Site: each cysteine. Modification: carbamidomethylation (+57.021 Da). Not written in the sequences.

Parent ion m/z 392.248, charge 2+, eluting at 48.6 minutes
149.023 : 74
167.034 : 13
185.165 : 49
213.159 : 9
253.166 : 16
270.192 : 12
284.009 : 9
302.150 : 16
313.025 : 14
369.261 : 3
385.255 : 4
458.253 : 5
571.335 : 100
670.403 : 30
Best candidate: LVLRPW - 0.98
Formula: C39H62N10O7 | Calculated mass: 782.4803 Da | Share of listed intensity explained: 63% | Bond coverage: 4 of 5 | From protein: Adrenocortical dysplasia protein homolog (ACD, Q96AP0) | Residues: 7-12 | Observed mass: 782.481 Da | Stretches of unproven order: P5-W6
Identified fragments: 185.165 = a2 | 213.159 = b2 | 270.192 = int(LR) | 302.150 = y2 | 369.261 = int(VLR) | 458.253 = y3 | 571.335 = y4 | 670.403 = y5

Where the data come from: The specimen is from Homo sapiens. MS/MS fragmentation: HCD.